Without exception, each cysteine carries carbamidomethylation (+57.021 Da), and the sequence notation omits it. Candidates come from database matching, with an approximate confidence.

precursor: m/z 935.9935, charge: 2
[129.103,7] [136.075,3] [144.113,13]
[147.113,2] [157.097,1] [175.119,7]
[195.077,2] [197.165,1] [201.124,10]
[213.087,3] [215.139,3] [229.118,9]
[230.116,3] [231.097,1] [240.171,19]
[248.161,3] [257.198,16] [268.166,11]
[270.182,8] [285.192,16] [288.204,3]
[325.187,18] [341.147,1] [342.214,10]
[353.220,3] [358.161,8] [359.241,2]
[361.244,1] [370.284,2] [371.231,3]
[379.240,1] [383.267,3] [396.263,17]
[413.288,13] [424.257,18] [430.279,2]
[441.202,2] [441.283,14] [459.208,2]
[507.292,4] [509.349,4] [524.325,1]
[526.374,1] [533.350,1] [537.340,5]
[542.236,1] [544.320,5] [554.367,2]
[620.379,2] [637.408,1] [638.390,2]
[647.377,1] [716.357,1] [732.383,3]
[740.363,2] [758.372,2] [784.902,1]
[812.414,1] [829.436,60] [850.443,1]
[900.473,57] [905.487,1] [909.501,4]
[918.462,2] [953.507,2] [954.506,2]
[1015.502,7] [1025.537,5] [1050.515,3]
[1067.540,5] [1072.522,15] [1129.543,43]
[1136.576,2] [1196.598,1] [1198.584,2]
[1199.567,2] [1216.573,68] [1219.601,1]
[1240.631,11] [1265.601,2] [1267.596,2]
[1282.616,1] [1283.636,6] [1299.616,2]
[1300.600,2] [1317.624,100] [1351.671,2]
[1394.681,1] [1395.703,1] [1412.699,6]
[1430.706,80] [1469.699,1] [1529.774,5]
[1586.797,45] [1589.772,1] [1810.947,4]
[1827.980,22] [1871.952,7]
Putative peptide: K(carb)IGVLTSGGDAPGMNAAIR
Chance of being right: 90%
Modified residues: carbamylation on K1; Molecular formula: C78H135N25O26S; Calculated mass: 1869.9731 Da; Share of listed intensity explained: 78%; Protein: ATP-dependent 6-phosphofructokinase (pfkA, Q9Z6C3); Taxon: Enterobacter cloacae
Ion assignments: 129.103 internal-GV-CO | 144.113 a1 | 157.097 internal-GV | 175.119 y1 | 215.139 internal-LT | 257.198 a2 | 268.166 b2-NH3 | 270.182 internal-IGV | 285.192 b2 | 288.204 y2 | 325.187 b3-NH3 | 341.147 internal-GDAP | 342.214 b3 | 359.241 y3 | 371.231 internal-GVLT | 383.267 internal-IGVL | 413.288 a4 | 424.257 b4-NH3 | 430.279 y4 | 441.283 b4 | 526.374 a5 | 537.340 b5-NH3 | 542.236 internal-PGMNAA | 544.320 y5 | 554.367 b5 | 637.408 b6-H2O | 638.390 b6-NH3 | 732.383 y7 | 784.902 y17-H2O^2+ | 812.414 y8-NH3 | 829.436 y8 | 850.443 y18^2+ | 900.473 y9 | 953.507 b10-H2O | 954.506 b10-H2O iso1 | 1015.502 y10 | 1025.537 b11-NH3 | 1072.522 y11 | 1129.543 y12 | 1216.573 y13 | 1299.616 y14-H2O | 1300.600 y14-NH3 | 1317.624 y14 | 1412.699 y15-H2O | 1430.706 y15 | 1529.774 y16 | 1586.797 y17

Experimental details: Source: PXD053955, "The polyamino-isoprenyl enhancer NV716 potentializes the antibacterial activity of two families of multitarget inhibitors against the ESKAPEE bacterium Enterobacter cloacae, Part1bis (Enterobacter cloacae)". The specimen is from Enterobacter cloacae. The study tests whether the membrane-permeabilizing enhancer NV716 lets oxadiazolone (OX) and cyclipostin/cyclophostin (CyC) inhibitors act on Enterobacter cloacae. It identifies their protein targets by click-chemistry activity-based protein profiling. Cultures were treated with alkyne probes iBPyneOX or CyC32yne plus NV716, or DMSO plus NV716 as the control. Biotin-clicked proteins were enriched on streptavidin and compared by label-free quantification. The sample: strain: ATCC 23355; material: cell lysate; extract: streptavidin enrichment of click-labelled proteins. Digestion protease: trypsin. Instrument = Q Exactive Plus. Processing: isotope clusters collapsed and converted to charge 1; other peaks left as measured.